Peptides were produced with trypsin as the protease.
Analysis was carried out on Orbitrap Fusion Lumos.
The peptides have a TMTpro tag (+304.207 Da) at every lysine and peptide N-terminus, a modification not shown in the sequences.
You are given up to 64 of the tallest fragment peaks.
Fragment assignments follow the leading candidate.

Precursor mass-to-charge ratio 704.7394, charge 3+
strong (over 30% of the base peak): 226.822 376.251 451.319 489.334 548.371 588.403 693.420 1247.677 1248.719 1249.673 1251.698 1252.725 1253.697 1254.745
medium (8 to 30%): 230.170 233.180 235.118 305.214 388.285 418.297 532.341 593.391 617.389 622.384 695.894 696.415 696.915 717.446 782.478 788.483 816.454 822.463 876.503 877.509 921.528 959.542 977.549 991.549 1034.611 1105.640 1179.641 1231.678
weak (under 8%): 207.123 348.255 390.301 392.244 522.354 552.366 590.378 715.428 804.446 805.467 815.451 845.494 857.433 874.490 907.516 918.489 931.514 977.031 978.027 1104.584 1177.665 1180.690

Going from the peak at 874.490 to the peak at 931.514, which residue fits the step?
The residue matching the gap of 57.024 is glycine (G), residue mass 57.021.

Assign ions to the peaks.
451.319 (y1 +K), 548.371 (y2 +P), 782.478 (y4 +PH), 418.297 (b1 +L), 489.334 (b2 +A), 617.389 (b3 +Q), 874.490 (b5 +QE), 931.514 (b6 +G), 390.301 (a1), 305.214 (intact tag)

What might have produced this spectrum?
LAQQEGQTGLPHPK [confident]
Looks chimeric with: ALVEAGNK/2 at m/z 705.43, with 588.403 (b3), 622.384 (y3), 693.420 (y4), 717.446 (b4), 788.483 (b5), 822.463 (y5), 921.528 (y6), 959.542 (b7), 1034.611 (y7)